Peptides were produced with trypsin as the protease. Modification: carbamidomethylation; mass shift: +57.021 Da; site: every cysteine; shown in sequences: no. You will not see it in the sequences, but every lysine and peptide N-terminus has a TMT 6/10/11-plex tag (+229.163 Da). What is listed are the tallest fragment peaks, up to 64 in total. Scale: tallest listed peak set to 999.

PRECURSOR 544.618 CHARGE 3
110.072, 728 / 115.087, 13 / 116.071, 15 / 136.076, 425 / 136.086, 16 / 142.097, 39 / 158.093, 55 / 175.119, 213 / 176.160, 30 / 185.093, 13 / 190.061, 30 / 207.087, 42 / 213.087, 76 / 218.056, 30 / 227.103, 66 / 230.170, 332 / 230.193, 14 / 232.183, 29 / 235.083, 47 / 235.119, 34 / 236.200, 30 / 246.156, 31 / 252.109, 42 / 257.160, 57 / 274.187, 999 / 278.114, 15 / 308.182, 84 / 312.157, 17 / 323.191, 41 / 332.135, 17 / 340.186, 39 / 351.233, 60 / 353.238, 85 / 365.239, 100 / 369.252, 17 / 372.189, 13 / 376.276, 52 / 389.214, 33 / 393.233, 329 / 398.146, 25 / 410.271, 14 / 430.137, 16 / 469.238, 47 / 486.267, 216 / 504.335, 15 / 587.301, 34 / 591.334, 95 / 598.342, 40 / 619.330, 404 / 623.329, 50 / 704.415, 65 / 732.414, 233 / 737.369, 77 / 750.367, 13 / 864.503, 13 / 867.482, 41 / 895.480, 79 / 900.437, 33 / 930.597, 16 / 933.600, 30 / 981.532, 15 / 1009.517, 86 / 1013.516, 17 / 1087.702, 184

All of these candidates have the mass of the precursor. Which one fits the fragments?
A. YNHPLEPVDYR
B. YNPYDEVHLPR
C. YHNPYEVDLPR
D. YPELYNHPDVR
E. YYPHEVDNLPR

(D)
Ion matches (b and y): 2 for A, 2 for B, 2 for C, 13 for D and 2 for E.

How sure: firm
Marked peaks: Imm-H = 110.072 | Imm-Y = 136.076 | y1-NH3 = 158.093 | y1 = 175.119 | internal PD-CO = 185.093 | internal PD = 213.087 | internal PE = 227.103 | whole tag = 230.170 | internal HP = 235.119 | internal NH = 252.109 | y2-NH3 = 257.160 | y2 = 274.187 | internal YN = 278.114 | internal PDV = 312.157 | internal PEL = 340.186 | a1 = 365.239 | y3-NH3 = 372.189 | y3 = 389.214 | b1 = 393.233 | y4-NH3 = 469.238 | y4 = 486.267 | a3 = 591.334 | b3 = 619.330 | y5 = 623.329 | a4 = 704.415 | b4 = 732.414 | y6 = 737.369 | a5 = 867.482 | b5 = 895.480 | y7 = 900.437 | b6 = 1009.517 | y8 = 1013.516